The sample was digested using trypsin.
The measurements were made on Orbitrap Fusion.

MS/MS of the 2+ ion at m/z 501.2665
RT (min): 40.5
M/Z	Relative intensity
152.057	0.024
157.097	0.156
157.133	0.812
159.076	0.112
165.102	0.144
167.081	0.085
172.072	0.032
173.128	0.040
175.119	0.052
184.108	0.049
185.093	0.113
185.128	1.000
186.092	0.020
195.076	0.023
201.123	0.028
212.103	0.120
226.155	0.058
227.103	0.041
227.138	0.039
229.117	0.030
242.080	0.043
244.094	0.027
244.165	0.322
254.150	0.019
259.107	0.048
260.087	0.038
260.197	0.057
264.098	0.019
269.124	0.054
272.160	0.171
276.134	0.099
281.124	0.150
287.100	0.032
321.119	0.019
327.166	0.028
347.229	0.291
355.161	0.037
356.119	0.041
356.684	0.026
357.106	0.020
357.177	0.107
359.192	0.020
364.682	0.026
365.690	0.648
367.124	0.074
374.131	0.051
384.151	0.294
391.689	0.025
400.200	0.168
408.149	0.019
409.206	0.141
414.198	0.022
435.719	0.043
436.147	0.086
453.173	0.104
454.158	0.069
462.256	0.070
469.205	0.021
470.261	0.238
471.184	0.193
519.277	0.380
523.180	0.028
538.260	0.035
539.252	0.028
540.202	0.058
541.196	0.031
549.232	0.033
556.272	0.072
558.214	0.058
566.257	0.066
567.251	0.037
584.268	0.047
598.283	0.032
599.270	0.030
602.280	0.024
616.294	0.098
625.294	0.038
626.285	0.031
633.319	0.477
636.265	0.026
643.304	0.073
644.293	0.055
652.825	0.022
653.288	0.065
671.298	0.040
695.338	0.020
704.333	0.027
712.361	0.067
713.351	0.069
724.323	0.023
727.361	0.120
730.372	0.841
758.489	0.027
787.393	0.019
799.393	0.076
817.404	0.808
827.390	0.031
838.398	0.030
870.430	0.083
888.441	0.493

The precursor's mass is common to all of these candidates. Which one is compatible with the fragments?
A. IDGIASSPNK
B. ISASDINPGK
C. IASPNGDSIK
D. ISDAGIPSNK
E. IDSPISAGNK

Answer C: IASPNGDSIK. The counts of b and y ions that match are 3 for A, 6 for B, 12 for C, 2 for D and 2 for E.

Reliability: 99%
Matched peaks:
185.13,b_2
730.37,y_7
157.13,a_2
817.40,y_8
365.69,y_7++
888.44,y_9
633.32,y_6
519.28,y_5
244.17,a_3
384.15,int PNGD
347.23,y_3
471.18,int PNGDS
272.16,b_3
400.20,y_8-H2O++
157.10,int SP-CO
409.21,y_8++
212.10,int PN
185.09,int SP
159.08,int AS
357.18,y_7-NH3++
616.29,y_6-NH3
167.08,int SP-H2O
870.43,y_9-H2O
799.39,y_8-H2O
462.26,y_4
713.35,y_7-NH3
712.36,y_7-H2O
260.20,y_2
269.12,int PNG
374.13,int NGDS
184.11,int PN-CO
584.27,int PNGDSI
435.72,y_9-H2O++
173.13,int SI-CO
260.09,int GDS
287.10,int NGD
172.07,int NG
838.40,b_9-NH3
201.12,int SI
356.68,y_7-H2O++
724.32,b_8-H2O
254.15,b_3-H2O